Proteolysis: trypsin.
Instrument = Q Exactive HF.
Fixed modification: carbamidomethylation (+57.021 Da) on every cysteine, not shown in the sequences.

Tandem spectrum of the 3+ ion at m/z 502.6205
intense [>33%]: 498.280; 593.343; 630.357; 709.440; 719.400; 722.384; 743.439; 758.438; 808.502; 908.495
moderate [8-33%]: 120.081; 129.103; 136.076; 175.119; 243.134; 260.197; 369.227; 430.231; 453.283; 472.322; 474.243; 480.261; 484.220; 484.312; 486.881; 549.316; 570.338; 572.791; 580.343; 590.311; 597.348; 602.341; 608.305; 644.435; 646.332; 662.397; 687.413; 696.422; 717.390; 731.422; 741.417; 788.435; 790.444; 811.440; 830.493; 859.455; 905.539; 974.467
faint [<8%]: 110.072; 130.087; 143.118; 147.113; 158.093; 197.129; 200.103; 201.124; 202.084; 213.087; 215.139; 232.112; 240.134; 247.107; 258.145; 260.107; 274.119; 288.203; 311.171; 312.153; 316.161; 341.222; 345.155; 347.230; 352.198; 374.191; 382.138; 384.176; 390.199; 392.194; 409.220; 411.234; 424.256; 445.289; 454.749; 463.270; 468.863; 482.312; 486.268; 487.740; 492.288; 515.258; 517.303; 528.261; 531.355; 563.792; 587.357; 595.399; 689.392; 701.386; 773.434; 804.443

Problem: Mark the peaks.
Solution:
175.119	y1 +R
498.280	y4 +SVH
597.348	y5 +V
696.422	y6 +V
811.440	y7 +D
908.495	y8 +P
454.749	y8²⁺
689.392	y13²⁺
341.222	b3 +QIV
158.093	y1-NH3
480.261	y4-H2O
580.343	b6-H2O
240.134	int. VSA-H2O
258.145	int. VSA
312.153	int. VPD
110.072	Imm-H

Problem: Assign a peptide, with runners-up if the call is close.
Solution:
1) QIVSAVPDVVSVHR (near certain, 99%)
Likely also present: QYAGLDHELAFSR, charge 3, m/z 502.92; its peaks: y3 409.220, y5 593.343, y6 722.384, y8 974.467